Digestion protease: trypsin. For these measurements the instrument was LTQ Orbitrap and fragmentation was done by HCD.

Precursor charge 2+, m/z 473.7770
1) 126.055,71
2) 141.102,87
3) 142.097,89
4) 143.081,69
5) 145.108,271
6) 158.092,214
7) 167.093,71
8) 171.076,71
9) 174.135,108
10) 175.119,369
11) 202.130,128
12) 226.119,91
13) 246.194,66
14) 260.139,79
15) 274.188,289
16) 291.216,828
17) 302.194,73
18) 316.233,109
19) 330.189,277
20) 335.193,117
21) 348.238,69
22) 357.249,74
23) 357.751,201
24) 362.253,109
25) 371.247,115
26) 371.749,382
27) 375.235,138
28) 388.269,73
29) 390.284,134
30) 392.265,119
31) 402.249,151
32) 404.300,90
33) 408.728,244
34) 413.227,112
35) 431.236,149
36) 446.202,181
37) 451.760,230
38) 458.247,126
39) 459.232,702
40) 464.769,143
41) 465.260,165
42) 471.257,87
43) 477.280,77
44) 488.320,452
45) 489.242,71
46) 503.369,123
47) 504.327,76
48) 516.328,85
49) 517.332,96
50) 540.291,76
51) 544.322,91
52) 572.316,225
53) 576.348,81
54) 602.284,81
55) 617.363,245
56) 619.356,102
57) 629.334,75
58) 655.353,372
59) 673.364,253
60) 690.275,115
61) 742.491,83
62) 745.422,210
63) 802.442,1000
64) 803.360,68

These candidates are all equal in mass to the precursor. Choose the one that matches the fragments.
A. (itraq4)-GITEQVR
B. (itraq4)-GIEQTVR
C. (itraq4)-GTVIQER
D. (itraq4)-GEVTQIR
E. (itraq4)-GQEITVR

Choice E ((itraq4)-GQEITVR). Totals of matched b and y ions: 6 for A, 7 for B, 4 for C, 3 for D and 11 for E.

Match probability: 99%
Labelled peaks:
459.232,b3
488.320,y4
655.353,b5-H2O
175.119,y1
274.188,y2
330.189,b2
145.108,whole tag
673.364,b5
617.363,y5
572.316,b4
158.092,y1-NH3
745.422,y6
465.260,p-NH3(2+)
431.236,a3
464.769,p-H2O(2+)
375.235,y3
202.130,b1
174.135,a1
544.322,a4
302.194,a2